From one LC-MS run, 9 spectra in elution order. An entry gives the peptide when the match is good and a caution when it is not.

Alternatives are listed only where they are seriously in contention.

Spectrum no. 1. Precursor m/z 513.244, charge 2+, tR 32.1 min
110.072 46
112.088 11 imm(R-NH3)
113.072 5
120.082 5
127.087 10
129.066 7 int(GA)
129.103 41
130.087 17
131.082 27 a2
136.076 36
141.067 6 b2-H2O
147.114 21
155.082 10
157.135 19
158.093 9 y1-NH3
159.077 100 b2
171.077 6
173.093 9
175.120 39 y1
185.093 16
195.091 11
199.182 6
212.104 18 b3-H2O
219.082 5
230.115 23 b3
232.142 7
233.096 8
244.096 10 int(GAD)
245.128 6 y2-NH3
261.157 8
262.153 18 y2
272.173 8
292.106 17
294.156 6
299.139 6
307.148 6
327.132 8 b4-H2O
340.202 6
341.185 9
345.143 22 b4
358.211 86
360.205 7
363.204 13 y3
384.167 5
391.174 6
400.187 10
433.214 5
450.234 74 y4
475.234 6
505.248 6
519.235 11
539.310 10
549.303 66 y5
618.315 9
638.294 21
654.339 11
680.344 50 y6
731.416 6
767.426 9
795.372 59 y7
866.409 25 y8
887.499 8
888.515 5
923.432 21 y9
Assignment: TGADMVSTSR at M+1
Posterior probability: 0.99
Elemental formula: C39H69N13O17S | Backbone bonds with an ion: 9 of 9 | Organism: Bombyx mori

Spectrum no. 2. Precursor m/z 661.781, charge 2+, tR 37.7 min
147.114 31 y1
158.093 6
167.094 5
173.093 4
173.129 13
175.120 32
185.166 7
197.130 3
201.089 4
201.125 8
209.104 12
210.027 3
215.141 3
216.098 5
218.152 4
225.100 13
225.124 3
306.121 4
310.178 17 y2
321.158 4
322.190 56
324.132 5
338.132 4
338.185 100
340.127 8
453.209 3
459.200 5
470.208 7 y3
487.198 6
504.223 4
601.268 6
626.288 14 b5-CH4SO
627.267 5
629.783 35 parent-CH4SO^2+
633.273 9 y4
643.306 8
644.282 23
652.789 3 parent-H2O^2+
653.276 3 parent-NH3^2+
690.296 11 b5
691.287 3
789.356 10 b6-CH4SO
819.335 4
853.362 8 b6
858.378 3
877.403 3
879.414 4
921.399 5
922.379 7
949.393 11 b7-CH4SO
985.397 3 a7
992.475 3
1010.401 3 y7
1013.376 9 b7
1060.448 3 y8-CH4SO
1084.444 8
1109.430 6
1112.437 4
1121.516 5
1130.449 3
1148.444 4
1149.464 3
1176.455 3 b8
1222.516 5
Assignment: [+42.0106]-RNTM[+15.9949]EYC[+57.0215]YK
Posterior probability: 0.65

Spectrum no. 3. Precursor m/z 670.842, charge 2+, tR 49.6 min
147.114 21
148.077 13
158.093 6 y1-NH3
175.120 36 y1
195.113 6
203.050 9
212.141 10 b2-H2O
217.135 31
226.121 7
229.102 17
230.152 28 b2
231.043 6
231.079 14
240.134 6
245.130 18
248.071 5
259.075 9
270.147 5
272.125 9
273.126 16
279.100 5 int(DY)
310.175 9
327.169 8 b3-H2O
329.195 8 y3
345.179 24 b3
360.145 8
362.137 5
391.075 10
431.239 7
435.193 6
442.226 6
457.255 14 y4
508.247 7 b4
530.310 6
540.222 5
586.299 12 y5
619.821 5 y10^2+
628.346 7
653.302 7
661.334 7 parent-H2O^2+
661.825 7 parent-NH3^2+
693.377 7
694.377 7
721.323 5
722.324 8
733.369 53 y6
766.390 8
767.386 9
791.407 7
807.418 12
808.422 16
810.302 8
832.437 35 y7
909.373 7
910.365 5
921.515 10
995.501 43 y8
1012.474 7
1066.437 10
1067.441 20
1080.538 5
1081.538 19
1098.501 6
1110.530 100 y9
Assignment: TKDYVFEQGPR at M+1
Posterior probability: 0.99
Elemental formula: C60H90N16O19 | Backbone bonds with an ion: 9 of 10

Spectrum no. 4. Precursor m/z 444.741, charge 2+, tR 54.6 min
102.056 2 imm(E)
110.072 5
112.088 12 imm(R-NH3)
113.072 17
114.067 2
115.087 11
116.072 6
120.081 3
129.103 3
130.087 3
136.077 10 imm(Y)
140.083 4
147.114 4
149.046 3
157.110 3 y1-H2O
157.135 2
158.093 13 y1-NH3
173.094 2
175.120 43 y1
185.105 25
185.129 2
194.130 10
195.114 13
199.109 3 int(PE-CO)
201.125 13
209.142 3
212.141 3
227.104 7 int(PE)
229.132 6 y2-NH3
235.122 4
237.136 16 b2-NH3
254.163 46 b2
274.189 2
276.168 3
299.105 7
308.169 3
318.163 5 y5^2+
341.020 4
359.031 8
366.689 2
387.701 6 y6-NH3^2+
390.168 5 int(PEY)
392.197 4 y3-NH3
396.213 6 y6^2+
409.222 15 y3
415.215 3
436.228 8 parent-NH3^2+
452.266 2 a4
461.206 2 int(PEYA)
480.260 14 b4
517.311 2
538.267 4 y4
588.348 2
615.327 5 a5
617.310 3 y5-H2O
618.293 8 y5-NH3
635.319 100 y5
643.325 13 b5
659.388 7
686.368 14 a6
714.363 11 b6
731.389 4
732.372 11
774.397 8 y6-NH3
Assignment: PRPEYAR
Posterior probability: 0.99
Elemental formula: C39H61N13O11 | Backbone bonds with an ion: 6 of 6 | Organism: Bombyx mori

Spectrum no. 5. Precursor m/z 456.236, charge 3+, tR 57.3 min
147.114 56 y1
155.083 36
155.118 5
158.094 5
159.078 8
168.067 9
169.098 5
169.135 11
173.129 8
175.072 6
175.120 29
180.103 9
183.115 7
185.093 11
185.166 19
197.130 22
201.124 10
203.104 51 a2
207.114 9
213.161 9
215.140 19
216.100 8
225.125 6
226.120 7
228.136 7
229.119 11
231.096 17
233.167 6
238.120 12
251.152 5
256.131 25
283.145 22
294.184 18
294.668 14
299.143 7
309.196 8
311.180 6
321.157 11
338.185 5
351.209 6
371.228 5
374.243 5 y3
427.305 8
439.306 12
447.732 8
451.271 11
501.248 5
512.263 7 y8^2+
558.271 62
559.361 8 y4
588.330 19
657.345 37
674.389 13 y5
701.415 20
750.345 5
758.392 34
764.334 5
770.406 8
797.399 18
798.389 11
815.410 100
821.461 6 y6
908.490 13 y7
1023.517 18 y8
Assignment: TEIDSFDK[+57.0215]NLK
Posterior probability: 0.75

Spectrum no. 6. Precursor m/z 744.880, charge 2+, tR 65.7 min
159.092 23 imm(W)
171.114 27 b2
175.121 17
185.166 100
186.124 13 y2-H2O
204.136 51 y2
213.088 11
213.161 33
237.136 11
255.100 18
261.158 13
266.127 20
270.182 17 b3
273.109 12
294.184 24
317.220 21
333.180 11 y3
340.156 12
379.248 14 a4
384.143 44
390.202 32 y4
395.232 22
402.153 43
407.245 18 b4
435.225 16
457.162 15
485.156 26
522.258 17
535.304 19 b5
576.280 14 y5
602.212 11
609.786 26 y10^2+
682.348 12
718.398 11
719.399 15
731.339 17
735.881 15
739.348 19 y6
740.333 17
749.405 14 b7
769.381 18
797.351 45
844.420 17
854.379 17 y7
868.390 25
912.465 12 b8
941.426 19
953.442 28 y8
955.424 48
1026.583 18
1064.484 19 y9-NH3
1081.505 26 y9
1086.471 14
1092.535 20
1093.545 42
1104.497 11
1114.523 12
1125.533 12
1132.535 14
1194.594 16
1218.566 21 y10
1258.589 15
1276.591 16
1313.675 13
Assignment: GLVHQVDYWGEGK at M+1
Posterior probability: 0.90
Elemental formula: C68H98N18O20 | Backbone bonds with an ion: 10 of 12 | Organism: Bombyx mori

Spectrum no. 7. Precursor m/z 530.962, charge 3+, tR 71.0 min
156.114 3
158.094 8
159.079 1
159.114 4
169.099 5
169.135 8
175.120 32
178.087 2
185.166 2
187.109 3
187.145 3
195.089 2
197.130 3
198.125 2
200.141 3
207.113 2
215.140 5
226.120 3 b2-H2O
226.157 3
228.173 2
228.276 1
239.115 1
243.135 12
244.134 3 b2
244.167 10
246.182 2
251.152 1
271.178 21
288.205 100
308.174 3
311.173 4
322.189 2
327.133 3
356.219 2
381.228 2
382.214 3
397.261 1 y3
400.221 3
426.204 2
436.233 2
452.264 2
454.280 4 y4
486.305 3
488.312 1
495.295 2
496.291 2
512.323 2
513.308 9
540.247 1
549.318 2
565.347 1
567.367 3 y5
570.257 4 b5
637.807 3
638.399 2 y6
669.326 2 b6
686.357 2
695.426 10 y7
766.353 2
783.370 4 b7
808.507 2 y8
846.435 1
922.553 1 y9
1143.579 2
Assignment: N[+0.9840]KPNDVNLGAIGHLK
Posterior probability: 0.55
Other candidates: NKPN[+0.9840]DVNLGAIGHLK (prob. 0.30)
The peaks do not settle the modification site.

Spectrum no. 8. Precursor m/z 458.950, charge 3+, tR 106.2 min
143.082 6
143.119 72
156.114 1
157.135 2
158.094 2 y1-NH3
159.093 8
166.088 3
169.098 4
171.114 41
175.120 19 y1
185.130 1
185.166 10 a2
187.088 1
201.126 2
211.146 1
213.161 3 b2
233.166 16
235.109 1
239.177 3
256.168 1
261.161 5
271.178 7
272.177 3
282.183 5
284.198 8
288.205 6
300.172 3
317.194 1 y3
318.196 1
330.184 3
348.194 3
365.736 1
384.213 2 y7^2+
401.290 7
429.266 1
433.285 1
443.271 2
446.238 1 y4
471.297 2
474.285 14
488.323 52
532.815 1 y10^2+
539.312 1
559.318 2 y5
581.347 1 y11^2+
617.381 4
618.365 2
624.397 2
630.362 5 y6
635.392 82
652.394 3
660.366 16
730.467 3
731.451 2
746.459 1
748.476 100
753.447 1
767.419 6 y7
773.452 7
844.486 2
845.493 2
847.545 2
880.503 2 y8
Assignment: VLPALLHALEAAR at M+1
Posterior probability: 0.90
Elemental formula: C63H108N18O16 | Backbone bonds with an ion: 9 of 12 | Organism: Bombyx mori

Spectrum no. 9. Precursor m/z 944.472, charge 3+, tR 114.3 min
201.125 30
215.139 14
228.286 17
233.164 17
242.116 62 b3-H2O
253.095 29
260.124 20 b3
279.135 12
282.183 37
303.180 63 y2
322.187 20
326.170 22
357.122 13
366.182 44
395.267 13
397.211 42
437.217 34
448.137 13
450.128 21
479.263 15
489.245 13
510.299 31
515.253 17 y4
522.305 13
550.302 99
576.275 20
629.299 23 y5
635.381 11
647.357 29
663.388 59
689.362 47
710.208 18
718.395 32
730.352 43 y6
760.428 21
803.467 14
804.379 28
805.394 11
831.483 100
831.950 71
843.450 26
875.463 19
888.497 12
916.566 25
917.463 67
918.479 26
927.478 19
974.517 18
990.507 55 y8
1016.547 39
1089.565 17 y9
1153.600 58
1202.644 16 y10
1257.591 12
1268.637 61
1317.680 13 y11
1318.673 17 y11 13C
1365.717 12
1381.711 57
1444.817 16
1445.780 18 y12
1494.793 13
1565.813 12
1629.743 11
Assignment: STAISMFFELEEKDLVFITNPDQR at M+1
Posterior probability: 0.90
Elemental formula: C127H196N30O41S | Backbone bonds with an ion: 10 of 23

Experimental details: organism=Bombyx mori. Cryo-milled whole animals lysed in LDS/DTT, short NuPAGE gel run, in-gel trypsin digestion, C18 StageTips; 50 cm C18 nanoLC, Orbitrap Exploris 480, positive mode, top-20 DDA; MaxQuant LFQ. Conditions of this sample: material: whole animal; time: egg, freshly laid (white); stage: egg. The peptides result from digestion with trypsin. Data were collected with HCD fragmentation on Orbitrap Exploris 480.